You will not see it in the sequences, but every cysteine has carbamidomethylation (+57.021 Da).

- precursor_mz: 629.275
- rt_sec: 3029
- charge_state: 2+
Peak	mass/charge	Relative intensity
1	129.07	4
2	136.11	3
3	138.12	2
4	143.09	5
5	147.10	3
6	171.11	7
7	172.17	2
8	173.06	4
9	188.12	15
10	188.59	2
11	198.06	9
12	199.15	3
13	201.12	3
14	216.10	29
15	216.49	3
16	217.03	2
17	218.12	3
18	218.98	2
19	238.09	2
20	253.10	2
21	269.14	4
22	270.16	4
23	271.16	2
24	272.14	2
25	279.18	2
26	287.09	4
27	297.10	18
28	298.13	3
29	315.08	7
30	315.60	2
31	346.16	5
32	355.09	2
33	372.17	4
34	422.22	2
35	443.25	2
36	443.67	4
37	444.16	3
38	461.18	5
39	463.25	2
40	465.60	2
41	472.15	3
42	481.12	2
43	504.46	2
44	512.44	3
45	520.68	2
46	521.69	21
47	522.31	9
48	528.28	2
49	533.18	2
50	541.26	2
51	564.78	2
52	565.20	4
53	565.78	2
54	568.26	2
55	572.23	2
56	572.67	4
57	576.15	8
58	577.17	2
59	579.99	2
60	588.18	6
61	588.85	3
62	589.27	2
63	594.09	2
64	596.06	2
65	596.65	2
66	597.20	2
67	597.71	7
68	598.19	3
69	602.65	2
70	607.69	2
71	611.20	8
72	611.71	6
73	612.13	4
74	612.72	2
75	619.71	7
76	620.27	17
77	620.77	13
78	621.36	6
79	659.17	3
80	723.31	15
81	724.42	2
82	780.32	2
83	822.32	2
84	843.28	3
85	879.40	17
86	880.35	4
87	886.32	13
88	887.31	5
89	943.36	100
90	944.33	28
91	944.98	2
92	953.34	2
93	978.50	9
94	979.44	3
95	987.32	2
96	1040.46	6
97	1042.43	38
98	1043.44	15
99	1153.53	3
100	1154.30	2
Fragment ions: y8 943.36 | y9 1042.43 | b2 216.10 | y8 isotope 944.33 | y9++ 521.69 | b3-H2O 297.10 | precursor-H2O++ 620.27 | a2 188.12 | y6 723.31 | y9 isotope 1043.44 | y7 886.32 | b2-H2O 198.06 | y5 576.15 | b3 315.08 | b9 1040.46 | y3 346.16 | y4 461.18 | y7 isotope 887.31 | y1-H2O 129.07 | b4 372.17 | y7++ 443.67 | a3 287.09 | y2-NH3 201.12 | Imm-Y 136.11 | y1 147.10 | y2 218.12 | y8++ 472.15 | y5 isotope 577.17 | y6 isotope 724.42
Assignment: NTVGYM(+15.99)DDQAK
Conf.: almost certain
Molecular formula: C51H80N14O21S
Calculated mass: 1256.5343 Da
Share of listed intensity explained: 62%
Bond coverage: 9 of 10
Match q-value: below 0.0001

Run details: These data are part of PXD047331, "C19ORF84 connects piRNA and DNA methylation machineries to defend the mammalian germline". This one is from Mus musculus. The study examines how the piRNA pathway directs DNA methylation of young transposons in the male mouse germline, identifying C19ORF84 as a partner of SPOCD1 that links it to the de novo methylation machinery. Immunoprecipitation-mass spectrometry of tagged germline proteins was used to define interactors; this run is an HA-tagged DNMT3L pull-down. Digestion enzyme: trypsin. Spectra were recorded on Orbitrap Fusion Lumos using HCD fragmentation. Expect fragment mass errors of up to 0.5 m/z.